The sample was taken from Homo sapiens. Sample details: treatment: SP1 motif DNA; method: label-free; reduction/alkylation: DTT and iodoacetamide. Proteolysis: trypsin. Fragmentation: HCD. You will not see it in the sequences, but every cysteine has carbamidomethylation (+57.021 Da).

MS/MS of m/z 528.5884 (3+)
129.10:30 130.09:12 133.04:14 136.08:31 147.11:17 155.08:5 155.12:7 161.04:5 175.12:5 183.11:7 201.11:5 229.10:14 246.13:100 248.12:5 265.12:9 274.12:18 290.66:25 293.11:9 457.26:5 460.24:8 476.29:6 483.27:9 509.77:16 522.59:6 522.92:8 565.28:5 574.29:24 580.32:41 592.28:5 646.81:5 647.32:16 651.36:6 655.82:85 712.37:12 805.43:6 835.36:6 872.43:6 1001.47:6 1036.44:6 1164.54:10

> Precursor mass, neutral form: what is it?
1582.743 Da, found by subtracting 1.00728 from the m/z and multiplying the difference by 3.

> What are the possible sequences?
#1 CLYEVGRDDNSKK, probability 99%

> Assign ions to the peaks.
- 129.10: y1-H2O
- 130.09: y1-NH3
- 133.04: a1
- 136.08: imm(Y)
- 147.11: y1
- 246.13: a2
- 265.12: int. YE-CO
- 274.12: b2
- 293.11: int. YE
- 460.24: y8^2+
- 476.29: y4
- 509.77: y9^2+
- 522.59: precursor-H2O^3+
- 522.92: precursor-NH3^3+
- 565.28: y10-H2O^2+
- 574.29: y10^2+
- 646.81: y11-H2O^2+
- 647.32: y11-NH3^2+
- 655.82: y11^2+
- 712.37: y12^2+

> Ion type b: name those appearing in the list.
b2.

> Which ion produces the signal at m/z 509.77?
m/z 509.77 is y9^2+: the last 9 residues (VGRDDNSKK), charge 2+.

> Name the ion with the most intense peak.
The ion a2 gives the peak at m/z 246.13; it corresponds to the first 2 residues (CL), charge 1+, minus CO.

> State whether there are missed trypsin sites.
2 (after R7 and K12).